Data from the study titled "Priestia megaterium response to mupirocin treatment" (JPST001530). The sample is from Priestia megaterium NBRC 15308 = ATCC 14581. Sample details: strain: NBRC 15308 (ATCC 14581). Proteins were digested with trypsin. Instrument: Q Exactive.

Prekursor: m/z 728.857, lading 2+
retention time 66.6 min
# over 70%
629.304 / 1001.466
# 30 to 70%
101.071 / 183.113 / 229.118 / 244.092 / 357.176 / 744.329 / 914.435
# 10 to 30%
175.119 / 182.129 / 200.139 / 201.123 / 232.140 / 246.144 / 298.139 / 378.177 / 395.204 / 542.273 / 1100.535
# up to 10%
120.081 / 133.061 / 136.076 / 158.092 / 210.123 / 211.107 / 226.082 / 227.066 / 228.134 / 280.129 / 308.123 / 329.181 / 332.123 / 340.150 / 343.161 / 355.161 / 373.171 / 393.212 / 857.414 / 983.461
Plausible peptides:
1. IDQVSGIDSFYGR (prob. 0.99)
Explained intensity: 83%; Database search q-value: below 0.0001; Protein: Zinc-ribbon domain-containing protein (BG04_3385, A0A0B6AJZ5); Organism: Priestia megaterium; Observed mass: 1455.699 Da; Order taken from the database: I1-D2
Fragment annotation:
101.07  immonium Q
120.08  immonium F
136.08  immonium Y
158.09  y1-NH3
175.12  y1
200.14  internal QV-CO
201.12  a2
211.11  b2-H2O
228.13  internal QV
229.12  b2
232.14  y2
244.09  internal DQ
329.18  a3
340.15  b3-NH3
343.16  internal DQV
357.18  b3
373.17  internal SGID
378.18  y3-NH3
395.20  y3
542.27  y4
629.30  y5
744.33  y6
857.41  y7
914.44  y8
983.46  y9-H2O
1001.47  y9
1100.54  y10